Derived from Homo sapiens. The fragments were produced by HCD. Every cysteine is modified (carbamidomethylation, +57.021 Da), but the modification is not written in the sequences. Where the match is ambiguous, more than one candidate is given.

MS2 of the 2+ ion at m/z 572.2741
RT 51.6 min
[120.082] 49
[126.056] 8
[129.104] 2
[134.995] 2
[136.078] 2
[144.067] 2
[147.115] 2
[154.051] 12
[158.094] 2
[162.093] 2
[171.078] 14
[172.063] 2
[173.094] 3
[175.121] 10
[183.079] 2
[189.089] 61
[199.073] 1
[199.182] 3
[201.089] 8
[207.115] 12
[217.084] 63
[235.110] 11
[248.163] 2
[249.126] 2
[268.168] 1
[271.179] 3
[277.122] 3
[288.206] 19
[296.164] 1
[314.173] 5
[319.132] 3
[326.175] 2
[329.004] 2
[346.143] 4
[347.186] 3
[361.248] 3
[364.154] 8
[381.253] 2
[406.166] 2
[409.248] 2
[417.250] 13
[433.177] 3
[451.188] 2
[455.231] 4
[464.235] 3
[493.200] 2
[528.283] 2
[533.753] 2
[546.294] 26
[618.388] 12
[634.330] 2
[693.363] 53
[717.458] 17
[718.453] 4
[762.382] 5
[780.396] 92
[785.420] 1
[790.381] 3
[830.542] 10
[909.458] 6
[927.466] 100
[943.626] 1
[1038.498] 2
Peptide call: SEFSFEELR
Chance of being right: 0.99
Calculated mass: 1142.5244 Da; Precursor mass error: +8.1 ppm; Bonds covered: 7 of 8; Species: Homo sapiens; Residues the ladder does not order: S1-E2
Ions assigned:
175.121,y1
288.206,y2
417.250,y3
546.294,y4
693.363,y5
347.186,y5^2
780.396,y6
927.466,y7
464.235,y7^2
217.084,b2
364.154,b3
451.188,b4
158.094,y1-NH3
271.179,y2-NH3
528.283,y4-H2O
762.382,y6-H2O
909.458,y7-H2O
455.231,y7-H2O^2
1038.498,y8-H2O
199.073,b2-H2O
346.143,b3-H2O
433.177,b4-H2O
189.089,a2
207.115,int. FS-CO
235.110,int. FS
249.126,int. EF-CO
277.122,int. EF
406.166,int. FEE
493.200,int. SFEE
120.082,Imm-F